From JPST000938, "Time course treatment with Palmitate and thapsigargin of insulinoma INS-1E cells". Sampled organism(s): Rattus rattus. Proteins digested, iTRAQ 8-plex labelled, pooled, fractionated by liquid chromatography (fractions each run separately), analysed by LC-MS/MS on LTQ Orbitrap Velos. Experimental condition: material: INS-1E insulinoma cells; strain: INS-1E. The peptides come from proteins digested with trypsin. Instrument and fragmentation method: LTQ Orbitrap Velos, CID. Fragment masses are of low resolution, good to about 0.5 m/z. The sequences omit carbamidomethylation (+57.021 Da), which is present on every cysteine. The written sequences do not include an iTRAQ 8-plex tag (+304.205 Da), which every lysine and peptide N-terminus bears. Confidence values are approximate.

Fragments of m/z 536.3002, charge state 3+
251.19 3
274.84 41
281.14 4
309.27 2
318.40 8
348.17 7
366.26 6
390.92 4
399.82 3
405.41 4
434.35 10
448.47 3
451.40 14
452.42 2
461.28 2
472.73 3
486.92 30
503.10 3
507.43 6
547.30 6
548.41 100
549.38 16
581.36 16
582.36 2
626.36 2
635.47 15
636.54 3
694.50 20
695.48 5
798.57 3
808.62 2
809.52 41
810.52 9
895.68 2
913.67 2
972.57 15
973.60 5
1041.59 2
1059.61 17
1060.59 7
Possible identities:
- EFIDYSPK	secure, 99%
Monoisotopic mass: 1605.8864 Da; Intensity explained: 90%; Cleavages seen: 7 of 7; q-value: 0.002; Protein match: NADH dehydrogenase [ubiquinone] 1 beta subcomplex subunit 5, mitochondrial (Ndufb5, D4A565); Observed mass: 1605.879 Da
Peak annotations:
ion	m/z
y(2)^2	274.84
y(3)^2	318.40
y(4)-H2O^2	390.92
y(4)^2	399.82
b(4)^2	405.41
b(1)	434.35
y(5)-H2O^2	448.47
y(1)	451.40
y(1) isotope	452.42
b(5)^2	486.92
y(2)	548.41
y(2) isotope	549.38
b(2)	581.36
b(2) isotope	582.36
y(3)	635.47
y(3) isotope	636.54
b(3)	694.50
b(3) isotope	695.48
y(4)	798.57
b(4)	809.52
b(4) isotope	810.52
y(5)	913.67
b(5)	972.57
b(5) isotope	973.60
b(6)-H2O	1041.59
b(6)	1059.61
b(6) isotope	1060.59